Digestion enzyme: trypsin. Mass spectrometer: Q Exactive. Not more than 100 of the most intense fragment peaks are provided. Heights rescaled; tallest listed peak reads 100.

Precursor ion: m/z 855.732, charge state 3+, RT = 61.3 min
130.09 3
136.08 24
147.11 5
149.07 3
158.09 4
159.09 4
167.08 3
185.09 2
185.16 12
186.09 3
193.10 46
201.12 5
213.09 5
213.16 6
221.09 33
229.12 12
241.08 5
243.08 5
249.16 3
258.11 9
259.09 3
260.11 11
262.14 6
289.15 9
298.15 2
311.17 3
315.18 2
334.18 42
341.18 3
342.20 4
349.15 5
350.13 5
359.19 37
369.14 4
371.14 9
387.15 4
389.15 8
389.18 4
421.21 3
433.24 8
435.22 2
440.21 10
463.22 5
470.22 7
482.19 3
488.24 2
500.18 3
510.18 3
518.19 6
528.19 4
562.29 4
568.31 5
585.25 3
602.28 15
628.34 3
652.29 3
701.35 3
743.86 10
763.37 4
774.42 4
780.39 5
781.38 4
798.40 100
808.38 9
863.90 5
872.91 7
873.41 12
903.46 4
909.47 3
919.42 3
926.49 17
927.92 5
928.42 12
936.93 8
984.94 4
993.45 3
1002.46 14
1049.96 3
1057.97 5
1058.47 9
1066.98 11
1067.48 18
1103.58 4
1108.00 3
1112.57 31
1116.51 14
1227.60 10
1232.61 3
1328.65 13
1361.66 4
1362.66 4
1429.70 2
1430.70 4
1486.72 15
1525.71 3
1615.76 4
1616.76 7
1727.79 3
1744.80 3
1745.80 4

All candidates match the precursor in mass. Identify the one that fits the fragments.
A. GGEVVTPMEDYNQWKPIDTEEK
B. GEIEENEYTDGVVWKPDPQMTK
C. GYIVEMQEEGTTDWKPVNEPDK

GYIVEMQEEGTTDWKPVNEPDK, choice C. Matched b and y fragment ions: 1 for A, 1 for B and 26 for C.

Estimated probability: 99%
Peak identities: {"y1-NH3": 130.09, "immonium Y": 136.08, "y1": 147.11, "immonium W": 159.09, "int(PD-CO)": 185.09, "int(IV-CO)": 185.16, "a2": 193.10, "int(VE-CO)": 201.12, "int(PD)": 213.09, "int(IV)": 213.16, "b2": 221.09, "int(VE)": 229.12, "int(EE-H2O)": 241.08, "int(QE)": 258.11, "int(EE)": 259.09, "int(MQ)": 260.11, "y2": 262.14, "int(PVN)": 311.17, "int(WK)": 315.18, "b3": 334.18, "y3-H2O": 341.18, "int(IVE)": 342.20, "y3": 359.19, "int(QEE-H2O)": 369.14, "int(EMQ-H2O)": 371.14, "int(QEE)": 387.15, "int(EMQ)": 389.15, "b4": 433.24, "int(PVNE)": 440.21, "y4-H2O": 470.22, "y4": 488.24, "int(EMQE)": 518.19, "b5": 562.29, "y5-NH3": 585.25, "y5": 602.28, "int(PVNEPD)": 652.29, "y6": 701.35, "y13 2+": 743.86, "y7-H2O": 780.39, "y7": 798.40, "y14 2+": 808.38, "y15-H2O 2+": 863.90, "y15 2+": 872.91, "y15 2+ iso1": 873.41, "y8-NH3": 909.47, "y8": 926.49, "y16-H2O 2+": 927.92, "y16-NH3 2+": 928.42, "y16 2+": 936.93, "y17-H2O 2+": 993.45, "y17 2+": 1002.46, "y18-H2O 2+": 1057.97, "y18-NH3 2+": 1058.47, "y18 2+": 1066.98, "y18 2+ iso1": 1067.48, "y19-NH3 2+": 1108.00, "y9": 1112.57, "y19 2+": 1116.51, "y10": 1227.60, "y11": 1328.65, "y12": 1429.70, "y13": 1486.72, "y14": 1615.76, "y14 iso1": 1616.76, "y15-NH3": 1727.79, "y15": 1744.80, "y15 iso1": 1745.80}
Probably mixed in: NAYEESLEHLETFK (2+), giving b2 186.09, b3 349.15, y6 774.42, y7 903.46, y9 1103.58, y10 1232.61, y11 1361.66